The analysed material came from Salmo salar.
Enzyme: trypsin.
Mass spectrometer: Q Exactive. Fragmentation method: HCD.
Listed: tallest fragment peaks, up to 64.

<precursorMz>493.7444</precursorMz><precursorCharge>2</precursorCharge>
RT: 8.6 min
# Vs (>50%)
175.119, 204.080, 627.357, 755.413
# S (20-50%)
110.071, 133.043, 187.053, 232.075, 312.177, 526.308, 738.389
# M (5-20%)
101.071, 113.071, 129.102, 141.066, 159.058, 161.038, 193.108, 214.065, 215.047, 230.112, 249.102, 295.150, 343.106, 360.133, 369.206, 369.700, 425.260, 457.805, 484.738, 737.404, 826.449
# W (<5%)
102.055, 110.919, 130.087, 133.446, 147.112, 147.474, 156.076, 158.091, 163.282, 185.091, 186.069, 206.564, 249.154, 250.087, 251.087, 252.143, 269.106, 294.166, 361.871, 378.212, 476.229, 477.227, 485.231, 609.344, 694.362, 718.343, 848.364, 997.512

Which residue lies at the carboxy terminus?
R = arginine.

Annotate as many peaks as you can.
101.07: imm(Q), 110.07: imm(H), 133.04: a1+, 158.09: y1-NH3+, 175.12: y1+, 204.08: a2+, 214.07: b2-H2O+, 230.11: int(QT), 232.08: b2+, 294.17: y2-H2O+, 295.15: y2-NH3+, 312.18: y2+, 343.11: b3-NH3+, 360.13: b3+, 369.21: y6-H2O++, 369.70: y6-NH3++, 378.21: y6++, 425.26: y3+, 484.74: parent-H2O++, 485.23: parent-NH3++, 526.31: y4+, 609.34: y5-H2O+, 627.36: y5+, 737.40: y6-H2O+, 738.39: y6-NH3+, 755.41: y6+, 826.45: y7+

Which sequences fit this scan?
C(+57.02)AQTTIHR (near certain)